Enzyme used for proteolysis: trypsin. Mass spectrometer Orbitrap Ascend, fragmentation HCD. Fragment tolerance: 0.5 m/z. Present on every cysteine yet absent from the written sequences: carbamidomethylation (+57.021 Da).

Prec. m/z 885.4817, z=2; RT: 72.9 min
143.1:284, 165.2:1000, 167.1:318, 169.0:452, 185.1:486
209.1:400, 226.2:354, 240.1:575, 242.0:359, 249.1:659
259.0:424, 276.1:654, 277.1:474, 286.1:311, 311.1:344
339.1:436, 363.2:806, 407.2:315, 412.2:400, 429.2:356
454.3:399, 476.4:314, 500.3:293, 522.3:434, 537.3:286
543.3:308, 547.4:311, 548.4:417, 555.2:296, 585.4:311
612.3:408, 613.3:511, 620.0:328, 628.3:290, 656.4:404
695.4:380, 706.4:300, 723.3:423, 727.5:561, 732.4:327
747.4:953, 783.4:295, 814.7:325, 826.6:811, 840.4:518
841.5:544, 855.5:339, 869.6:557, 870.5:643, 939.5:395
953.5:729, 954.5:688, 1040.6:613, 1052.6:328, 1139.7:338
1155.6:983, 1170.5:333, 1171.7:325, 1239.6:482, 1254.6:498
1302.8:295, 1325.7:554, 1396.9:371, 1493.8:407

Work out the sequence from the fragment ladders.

The precursor appears at m/z 885.4817 with charge 2+; its neutral mass is 1768.949 Da.

y ions, from the C-terminus, starting at water plus a proton (19.018):
y 412.2: +393.2 = residues left unassigned
y 543.3: +131.1 = M
y 656.4: +113.1 = L/I
y 727.5: +71.1 = A
y 826.6: +99.1 = V
y 939.5: +112.9 = L/I
y 1040.6: +101.1 = T
y 1155.6: +115.0 = D
y 1254.6: +99.0 = V
y 1325.7: +71.1 = A
y 1396.9: +71.2 = A
y 1493.8: +96.9 = P
The gap from the last y ion to the whole peptide (MH+) is 276.2, which corresponds to possibly E + F, or E + M(+15.99), or L/I + Y

The steps fix [gap 276.2]PAAVDTLVALM[gap 393.2], where a mass stands for residues that they leave open. Leu and Ile weigh the same, so both are written L.

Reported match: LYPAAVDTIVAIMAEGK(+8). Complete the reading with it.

276.2: LY, 276.147 by calculation
393.2: AEGK(+8), 393.210 by calculation
Its calculated mass is 1768.952 Da, and the precursor gives 1768.949.

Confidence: very strong
Matched peaks: 1155.6 y11, 747.4 y15²⁺, 826.6 y8, 249.1 a2, 1040.6 y10, 727.5 y7, 1325.7 y13, 1254.6 y12, 1493.8 y15, 656.4 y6, 412.2 y4, 939.5 y9, 1396.9 y14, 543.3 y5, 628.3 y12²⁺